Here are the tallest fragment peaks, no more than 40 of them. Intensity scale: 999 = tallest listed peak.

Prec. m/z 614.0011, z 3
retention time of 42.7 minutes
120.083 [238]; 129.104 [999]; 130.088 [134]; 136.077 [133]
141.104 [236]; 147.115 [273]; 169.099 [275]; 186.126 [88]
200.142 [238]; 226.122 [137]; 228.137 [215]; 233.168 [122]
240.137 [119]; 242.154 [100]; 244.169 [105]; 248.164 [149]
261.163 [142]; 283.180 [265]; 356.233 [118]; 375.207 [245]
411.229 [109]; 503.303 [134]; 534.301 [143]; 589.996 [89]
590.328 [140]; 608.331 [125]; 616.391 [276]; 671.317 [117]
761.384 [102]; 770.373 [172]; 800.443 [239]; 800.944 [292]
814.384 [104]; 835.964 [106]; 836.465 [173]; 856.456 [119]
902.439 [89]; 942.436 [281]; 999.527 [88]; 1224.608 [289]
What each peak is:
ion	m/z
immonium F	120.08
y1-H2O	129.10
y1-NH3	130.09
immonium Y	136.08
y1	147.12
b2-NH3	226.12
y2	248.16
internal PGK	283.18
b3	356.23
internal NIF	375.21
y3	411.23
b4	503.30
parent-NH3 3+	608.33
b5	616.39
y5	671.32
y15 2+	856.46
y8	942.44
y11	1224.61
Top candidate: KNIFIPGKGDVMEYTK
P(correct): 99%
Modifications: none | Molecular formula: C84H134N20O24S | Bonds covered: 9 of 15 | Observed mass: 1838.981 Da

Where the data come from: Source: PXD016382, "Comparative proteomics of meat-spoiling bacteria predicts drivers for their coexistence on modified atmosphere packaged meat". Sample details: material: bacterial cells; medium: meat simulation medium; time: exponential growth phase. Protein digestion was performed with trypsin. Note that the data were acquired on Q Exactive HF-X with HCD fragmentation.